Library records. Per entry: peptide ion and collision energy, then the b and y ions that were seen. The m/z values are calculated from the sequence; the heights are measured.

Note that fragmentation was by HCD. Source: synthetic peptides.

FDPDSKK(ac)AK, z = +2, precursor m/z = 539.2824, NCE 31
147.113 1 y1
263.103 8 b2
302.195 2 y5++
359.708 1 y6++
388.255 3 y3
408.235 100 y7++
465.748 7 y8++
516.350 1 y4
603.382 8 y5
718.409 9 y6
815.462 18 y7
930.489 1 y8

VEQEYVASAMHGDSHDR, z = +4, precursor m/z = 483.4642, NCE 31
175.119 21 y1
214.106 2 y3++
229.118 20 b2
257.622 8 y4++
290.146 4 y2
318.800 2 y8+++
342.479 2 y9+++
343.646 2 y6++
357.177 12 b3
371.489 5 y10+++
395.168 7 y11+++
412.176 60 y7++
477.696 19 y8++
486.219 21 b4
513.215 20 y9++
514.237 19 y4
556.731 60 y10++
586.246 1 b16+++
592.249 100 y11++
629.264 6 y5
641.783 21 y12++
649.283 11 b5
686.285 40 y6
723.315 8 y13++
748.351 2 b6
787.836 3 y14++
823.344 20 y7
954.385 5 y8
1025.422 2 y9
1112.454 2 y10
1183.491 2 y11

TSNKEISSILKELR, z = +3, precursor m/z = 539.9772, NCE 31
175.119 13 y1
189.087 26 b2
273.174 6 y4++
288.203 33 y2
329.716 22 y5++
386.258 6 y6++
417.246 28 y3
429.774 12 y7++
431.225 18 b4
473.290 29 y8++
529.832 45 y9++
545.341 57 y4
560.267 7 b5
594.353 90 y10++
658.425 69 y5
665.864 5 b12++
673.352 6 b6
715.422 100 y12++
758.938 45 y13++
760.384 5 b7
771.509 10 y6
847.416 12 b8
858.541 12 y7
945.573 27 y8
960.500 7 b9
1058.657 9 y9
1073.584 3 b10
1187.699 7 y10

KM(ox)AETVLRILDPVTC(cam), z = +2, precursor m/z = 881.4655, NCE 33
179.048 46 y1
276.138 9 b2
280.096 100 y2
347.175 2 b3
379.165 3 y3
473.263 3 b8++
476.217 41 y4
529.805 1 b9++
586.347 5 b10++
591.244 6 y5
643.860 19 y11++
676.333 2 b6
692.387 5 b12++
741.921 9 b13++
792.445 5 b14++
817.412 1 y7
945.519 2 b8
973.514 4 y8
1058.603 1 b9
1086.598 5 y9
1171.687 5 b10
1185.666 3 y10
1286.714 15 y11
1415.756 1 y12
1482.835 1 b13
1486.793 4 y13

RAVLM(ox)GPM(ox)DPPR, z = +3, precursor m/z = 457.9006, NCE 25
175.119 7 y1
185.116 5 y3++
220.653 2 b4++
228.146 1 b2
272.172 5 y2
294.170 26 b5++
322.681 10 b6++
327.214 14 b3
364.673 50 y6++
369.224 100 y3
371.207 6 b7++
393.184 28 y7++
440.298 64 b4
444.725 7 b8++
466.702 5 y8++
484.251 18 y4
502.239 4 b9++
523.244 2 y9++
587.333 38 b5
631.287 14 y5
644.355 55 b6
728.340 14 y6
785.361 30 y7
932.396 1 y8
1003.470 3 b9

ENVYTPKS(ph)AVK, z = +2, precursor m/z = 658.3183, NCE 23
147.113 50 y1
244.093 66 b2
317.218 11 y3
343.161 77 b3
487.241 22 y8++
506.225 26 b4
536.776 34 y9++
593.797 19 y10++
607.272 32 b5
709.364 86 y6
810.412 96 y7
973.475 100 y8
1169.524 34 b10

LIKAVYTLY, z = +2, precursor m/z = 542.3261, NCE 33
182.081 100 y1
227.175 10 b2
295.165 41 y2
355.270 5 b3
395.247 2 b7++
396.213 2 y3
426.307 15 b4
525.376 19 b5
559.276 2 y4
688.439 11 b6
789.487 47 b7
857.477 20 y7
902.571 11 b8

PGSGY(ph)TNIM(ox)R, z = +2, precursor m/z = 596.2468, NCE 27
155.081 82 b2
175.119 43 y1
242.114 68 b3
299.135 16 b4
322.154 36 y2
435.238 15 y3
447.183 5 y6++
475.694 13 y7++
519.210 61 y8++
542.165 38 b5
547.720 40 y9++
549.281 18 y4
643.212 11 b6
650.329 46 y5
757.255 13 b7
870.339 21 b8
893.359 22 y6
950.380 51 y7
1017.375 12 b9
1037.412 59 y8
1094.434 100 y9

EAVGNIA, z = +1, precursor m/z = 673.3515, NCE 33
201.087 100 b2
203.139 27 y2
300.155 36 b3
357.177 34 b4
471.220 55 b5
473.272 13 y5
584.304 30 b6

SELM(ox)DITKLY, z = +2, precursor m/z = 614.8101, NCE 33
182.081 71 y1
217.082 100 b2
295.165 28 y2
330.166 39 b3
423.260 24 y3
450.231 5 y7++
477.201 20 b4
506.773 11 y8++
524.308 32 y4
592.228 23 b5
637.392 10 y5
705.312 22 b6
752.419 30 y6
806.360 19 b7
899.454 31 y7
934.455 10 b8
1012.538 18 y8
1047.539 7 b9

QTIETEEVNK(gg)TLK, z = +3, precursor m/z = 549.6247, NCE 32
147.113 37 y1
230.114 8 b2
260.197 14 y2
359.216 6 y5++
361.245 29 y3
408.751 8 y6++
472.240 6 b4
573.288 5 b5
588.317 8 y9++
603.382 37 y4
652.838 4 y10++
694.339 3 b11++
702.330 9 b6
717.425 100 y5
816.494 52 y6
831.373 6 b7
945.536 32 y7
1074.579 12 y8
1175.627 7 y9
1304.669 3 y10